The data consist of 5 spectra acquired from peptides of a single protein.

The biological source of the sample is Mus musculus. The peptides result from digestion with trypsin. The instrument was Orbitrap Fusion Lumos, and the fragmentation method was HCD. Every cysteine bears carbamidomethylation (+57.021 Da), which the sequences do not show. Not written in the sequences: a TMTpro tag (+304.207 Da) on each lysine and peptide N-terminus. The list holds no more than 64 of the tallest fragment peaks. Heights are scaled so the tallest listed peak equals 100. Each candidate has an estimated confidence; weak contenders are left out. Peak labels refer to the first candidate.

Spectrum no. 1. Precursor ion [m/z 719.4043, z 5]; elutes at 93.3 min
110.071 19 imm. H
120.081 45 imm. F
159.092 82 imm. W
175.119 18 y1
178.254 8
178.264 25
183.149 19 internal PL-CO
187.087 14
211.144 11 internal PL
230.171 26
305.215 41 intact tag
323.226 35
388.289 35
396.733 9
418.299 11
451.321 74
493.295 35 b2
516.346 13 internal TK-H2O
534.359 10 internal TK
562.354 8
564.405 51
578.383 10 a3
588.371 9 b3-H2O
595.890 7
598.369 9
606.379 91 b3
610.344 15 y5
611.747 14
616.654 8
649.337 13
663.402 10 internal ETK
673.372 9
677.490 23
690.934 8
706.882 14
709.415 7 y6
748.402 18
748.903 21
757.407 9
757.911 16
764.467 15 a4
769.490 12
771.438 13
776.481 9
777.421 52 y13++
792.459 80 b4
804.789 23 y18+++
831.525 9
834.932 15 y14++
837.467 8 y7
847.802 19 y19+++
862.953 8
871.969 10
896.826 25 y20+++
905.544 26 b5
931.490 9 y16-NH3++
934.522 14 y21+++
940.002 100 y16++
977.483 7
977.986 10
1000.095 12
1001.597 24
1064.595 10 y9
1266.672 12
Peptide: STLWLFETKPLDAFRDQVQVGHLQR (99%)

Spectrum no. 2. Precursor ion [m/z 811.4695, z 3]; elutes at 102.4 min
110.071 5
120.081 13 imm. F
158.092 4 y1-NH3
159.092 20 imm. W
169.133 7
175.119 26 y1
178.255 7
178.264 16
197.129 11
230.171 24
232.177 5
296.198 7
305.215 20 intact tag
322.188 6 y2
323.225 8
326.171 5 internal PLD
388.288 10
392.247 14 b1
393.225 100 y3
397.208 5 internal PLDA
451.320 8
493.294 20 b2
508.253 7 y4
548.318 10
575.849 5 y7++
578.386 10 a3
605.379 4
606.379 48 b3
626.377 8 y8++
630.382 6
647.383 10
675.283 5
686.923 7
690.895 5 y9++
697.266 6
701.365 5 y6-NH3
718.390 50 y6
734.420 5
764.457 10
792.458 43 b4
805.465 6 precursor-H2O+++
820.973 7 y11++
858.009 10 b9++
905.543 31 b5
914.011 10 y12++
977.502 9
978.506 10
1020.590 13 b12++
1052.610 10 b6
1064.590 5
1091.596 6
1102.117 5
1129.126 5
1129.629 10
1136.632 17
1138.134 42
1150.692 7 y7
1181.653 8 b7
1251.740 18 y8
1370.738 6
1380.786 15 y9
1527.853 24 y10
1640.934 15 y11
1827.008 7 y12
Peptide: STLWLFETKPLDAFR (99%)

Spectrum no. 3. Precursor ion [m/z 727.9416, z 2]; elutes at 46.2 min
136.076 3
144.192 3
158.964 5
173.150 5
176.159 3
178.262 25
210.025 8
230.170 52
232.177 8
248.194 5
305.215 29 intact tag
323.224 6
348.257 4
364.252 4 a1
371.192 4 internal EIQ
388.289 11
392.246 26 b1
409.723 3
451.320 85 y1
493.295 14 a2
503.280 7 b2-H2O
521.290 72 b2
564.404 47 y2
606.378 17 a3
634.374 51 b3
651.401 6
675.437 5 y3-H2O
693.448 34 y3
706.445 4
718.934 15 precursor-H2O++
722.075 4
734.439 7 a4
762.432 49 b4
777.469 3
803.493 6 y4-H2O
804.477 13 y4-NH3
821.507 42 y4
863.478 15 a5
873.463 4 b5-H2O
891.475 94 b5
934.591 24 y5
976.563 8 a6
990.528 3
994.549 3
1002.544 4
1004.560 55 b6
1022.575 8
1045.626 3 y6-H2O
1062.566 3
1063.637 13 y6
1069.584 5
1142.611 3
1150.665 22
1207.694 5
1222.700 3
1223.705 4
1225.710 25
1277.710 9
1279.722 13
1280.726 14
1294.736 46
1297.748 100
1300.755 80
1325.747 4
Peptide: SEIQELK (99%)

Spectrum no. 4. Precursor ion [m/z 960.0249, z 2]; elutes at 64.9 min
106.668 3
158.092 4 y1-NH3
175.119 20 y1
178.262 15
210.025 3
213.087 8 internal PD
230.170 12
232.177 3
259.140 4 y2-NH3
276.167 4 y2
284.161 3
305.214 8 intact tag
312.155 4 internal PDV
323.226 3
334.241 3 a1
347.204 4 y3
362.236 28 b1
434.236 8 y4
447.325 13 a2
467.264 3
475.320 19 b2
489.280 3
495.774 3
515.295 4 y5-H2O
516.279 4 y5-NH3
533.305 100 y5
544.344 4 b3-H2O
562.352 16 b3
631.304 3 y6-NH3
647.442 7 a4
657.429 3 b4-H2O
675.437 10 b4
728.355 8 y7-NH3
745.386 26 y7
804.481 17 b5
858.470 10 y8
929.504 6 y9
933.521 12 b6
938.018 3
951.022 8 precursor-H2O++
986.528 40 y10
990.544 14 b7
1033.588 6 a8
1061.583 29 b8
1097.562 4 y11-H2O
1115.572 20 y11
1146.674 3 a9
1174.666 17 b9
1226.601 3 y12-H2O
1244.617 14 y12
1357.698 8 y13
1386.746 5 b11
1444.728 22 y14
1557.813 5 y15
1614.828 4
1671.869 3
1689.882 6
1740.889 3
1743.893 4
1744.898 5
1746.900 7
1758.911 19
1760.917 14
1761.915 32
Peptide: GISLEEGALPDVSATR (99%)

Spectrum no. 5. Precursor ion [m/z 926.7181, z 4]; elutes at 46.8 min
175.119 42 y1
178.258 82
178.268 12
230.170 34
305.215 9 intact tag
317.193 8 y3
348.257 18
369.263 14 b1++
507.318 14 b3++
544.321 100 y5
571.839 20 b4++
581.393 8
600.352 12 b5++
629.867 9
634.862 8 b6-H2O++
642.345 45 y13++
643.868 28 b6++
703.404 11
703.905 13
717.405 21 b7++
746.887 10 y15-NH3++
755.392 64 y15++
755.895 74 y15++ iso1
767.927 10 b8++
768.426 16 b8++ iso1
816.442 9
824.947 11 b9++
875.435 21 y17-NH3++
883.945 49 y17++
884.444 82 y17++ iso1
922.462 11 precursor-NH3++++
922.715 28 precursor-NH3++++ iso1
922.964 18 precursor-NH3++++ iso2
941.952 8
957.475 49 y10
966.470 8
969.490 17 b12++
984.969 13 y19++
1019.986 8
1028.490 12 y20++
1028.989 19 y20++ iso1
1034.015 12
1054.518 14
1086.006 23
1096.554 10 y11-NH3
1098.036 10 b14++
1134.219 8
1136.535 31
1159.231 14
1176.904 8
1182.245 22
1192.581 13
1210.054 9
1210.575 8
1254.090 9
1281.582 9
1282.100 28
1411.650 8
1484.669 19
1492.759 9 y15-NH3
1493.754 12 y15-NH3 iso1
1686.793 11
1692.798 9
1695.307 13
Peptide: KFEEGSFTNSSDQEPEGLRPSGGDVQAAR (99%)

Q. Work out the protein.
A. Xin actin-binding repeat-containing protein 1 (Xirp1, O70373).

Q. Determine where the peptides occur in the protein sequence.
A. KFEEGSFTNSSDQEPEGLRPSGGDVQAAR (129-157), SEIQELK (219-225), GISLEEGALPDVSATR (293-308), STLWLFETKPLDAFR (380-394), STLWLFETKPLDAFRDQVQVGHLQR (380-404).

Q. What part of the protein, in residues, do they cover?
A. They account for 77 of the protein's 1129 residues (7%).